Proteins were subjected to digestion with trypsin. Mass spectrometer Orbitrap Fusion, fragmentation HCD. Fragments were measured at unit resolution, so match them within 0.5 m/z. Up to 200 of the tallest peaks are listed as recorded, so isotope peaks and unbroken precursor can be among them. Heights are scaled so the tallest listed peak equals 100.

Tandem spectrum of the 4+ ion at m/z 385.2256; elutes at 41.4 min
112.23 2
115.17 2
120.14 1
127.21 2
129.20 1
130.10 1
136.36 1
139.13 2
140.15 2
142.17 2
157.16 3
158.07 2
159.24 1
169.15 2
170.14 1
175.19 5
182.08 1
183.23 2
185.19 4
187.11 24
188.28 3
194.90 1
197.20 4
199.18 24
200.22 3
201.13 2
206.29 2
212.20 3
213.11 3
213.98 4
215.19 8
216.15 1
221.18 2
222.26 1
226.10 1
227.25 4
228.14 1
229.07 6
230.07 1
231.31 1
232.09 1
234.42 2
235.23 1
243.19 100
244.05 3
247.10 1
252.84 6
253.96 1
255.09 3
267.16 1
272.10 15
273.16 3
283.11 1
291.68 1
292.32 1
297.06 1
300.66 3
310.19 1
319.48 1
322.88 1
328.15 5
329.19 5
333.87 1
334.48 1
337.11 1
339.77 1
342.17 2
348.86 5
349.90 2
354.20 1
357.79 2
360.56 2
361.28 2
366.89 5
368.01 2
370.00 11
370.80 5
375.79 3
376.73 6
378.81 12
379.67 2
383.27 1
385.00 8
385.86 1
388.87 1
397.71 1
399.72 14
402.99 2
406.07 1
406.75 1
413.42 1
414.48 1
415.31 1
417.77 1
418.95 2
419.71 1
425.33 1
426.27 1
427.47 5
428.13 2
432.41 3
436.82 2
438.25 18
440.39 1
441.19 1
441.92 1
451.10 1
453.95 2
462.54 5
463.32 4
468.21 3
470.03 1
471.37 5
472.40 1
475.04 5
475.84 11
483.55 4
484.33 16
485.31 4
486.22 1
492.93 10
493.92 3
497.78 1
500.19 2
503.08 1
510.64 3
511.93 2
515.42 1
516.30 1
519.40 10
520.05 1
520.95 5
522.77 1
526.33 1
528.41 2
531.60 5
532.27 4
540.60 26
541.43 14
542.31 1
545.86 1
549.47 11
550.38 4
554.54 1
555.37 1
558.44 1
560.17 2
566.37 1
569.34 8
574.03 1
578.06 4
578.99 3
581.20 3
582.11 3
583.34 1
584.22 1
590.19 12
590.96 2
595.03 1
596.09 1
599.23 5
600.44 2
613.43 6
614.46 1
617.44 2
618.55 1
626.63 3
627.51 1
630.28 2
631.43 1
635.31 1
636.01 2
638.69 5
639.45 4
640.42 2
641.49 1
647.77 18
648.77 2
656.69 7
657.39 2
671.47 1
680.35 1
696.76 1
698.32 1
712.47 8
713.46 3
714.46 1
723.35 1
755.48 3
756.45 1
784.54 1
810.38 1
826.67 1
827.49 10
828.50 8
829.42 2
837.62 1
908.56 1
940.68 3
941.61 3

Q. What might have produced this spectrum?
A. IIDVIIDRDGRPR
Match confidence: high, 99%
Runners-up: none

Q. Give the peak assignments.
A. 243.19 (y4++); 540.60 (y9-H2O++); 199.18 (a2); 438.25 (y11+++); 272.10 (y2); 399.72 (y10+++); 378.81 (y6++); 590.19 (y10-H2O++ or y10-NH3++); 549.47 (y9++); 475.84 (y12+++); 492.93 (y8++); 175.19 (y1); 227.25 (b2)

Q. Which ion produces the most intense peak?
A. At m/z 243.19: y4++, corresponding to the last 4 residues (GRPR), charge 2+.

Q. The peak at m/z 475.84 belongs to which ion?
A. m/z 475.84 is y12+++: the last 12 residues (IDVIIDRDGRPR), charge 3+.

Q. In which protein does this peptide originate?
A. PRC-barrel domain protein (TK0001_2618, A0A2N9AQ00), residues 133 to 145; number of other genes with the same peptide: 2.